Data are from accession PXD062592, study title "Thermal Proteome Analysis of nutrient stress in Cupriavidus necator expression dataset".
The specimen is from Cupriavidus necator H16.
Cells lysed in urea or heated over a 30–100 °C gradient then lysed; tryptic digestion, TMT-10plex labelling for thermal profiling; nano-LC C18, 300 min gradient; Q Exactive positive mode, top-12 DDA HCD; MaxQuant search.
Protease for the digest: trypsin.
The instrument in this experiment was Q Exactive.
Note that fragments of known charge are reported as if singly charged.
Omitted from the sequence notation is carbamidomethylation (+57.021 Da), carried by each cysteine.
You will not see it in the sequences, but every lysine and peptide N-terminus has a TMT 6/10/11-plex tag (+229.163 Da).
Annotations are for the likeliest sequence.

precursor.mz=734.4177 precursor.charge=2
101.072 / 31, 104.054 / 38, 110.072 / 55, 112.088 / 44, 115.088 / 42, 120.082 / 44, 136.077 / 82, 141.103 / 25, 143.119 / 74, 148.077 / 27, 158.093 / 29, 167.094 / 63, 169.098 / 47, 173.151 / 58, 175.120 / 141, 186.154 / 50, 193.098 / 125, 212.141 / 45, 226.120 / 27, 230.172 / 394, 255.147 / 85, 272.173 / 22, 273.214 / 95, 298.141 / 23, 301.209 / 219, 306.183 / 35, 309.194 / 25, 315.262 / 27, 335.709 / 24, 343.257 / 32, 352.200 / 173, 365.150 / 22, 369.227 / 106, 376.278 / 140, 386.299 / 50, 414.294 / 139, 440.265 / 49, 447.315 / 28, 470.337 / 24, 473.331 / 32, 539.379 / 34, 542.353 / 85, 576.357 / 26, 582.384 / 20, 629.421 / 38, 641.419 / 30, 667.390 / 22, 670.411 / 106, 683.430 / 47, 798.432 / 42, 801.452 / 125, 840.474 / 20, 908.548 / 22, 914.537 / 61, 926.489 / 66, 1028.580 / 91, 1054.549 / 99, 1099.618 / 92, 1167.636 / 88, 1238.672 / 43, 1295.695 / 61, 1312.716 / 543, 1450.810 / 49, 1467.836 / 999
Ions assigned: 101.07 is immonium Q; 104.05 is immonium M; 112.09 is immonium R-NH3; 158.09 is y1-NH3; 175.12 is y1; 230.17 is whole tag; 255.15 is y2-NH3; 272.17 is y2; 273.21 is a1; 301.21 is b1; 352.20 is y3-NH3; 369.23 is y3; 386.30 is a2; 414.29 is b2; 440.27 is y4; 542.35 is b3; 667.39 is y6; 670.41 is b4; 798.43 is y7; 801.45 is b5; 914.54 is b6; 926.49 is y8; 1028.58 is b7; 1054.55 is y9; 1099.62 is b8; 1167.64 is y10; 1467.84 is p
Likeliest peptide: AIQQMLNAPPR
Reliability: 0.99
Other contenders: none in contention
Elemental formula: C61[13C]4H111N18[15N]O17S
Monoisotopic mass: 1466.8231 Da
Mass error: -1.5 ppm
Share of listed intensity explained: 62%
Bond coverage: 10 of 10
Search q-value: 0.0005
Source protein: Translation initiation factor IF-2 (infB, Q0K9B9)
Location: 252-262
Measured neutral mass: 1466.821 Da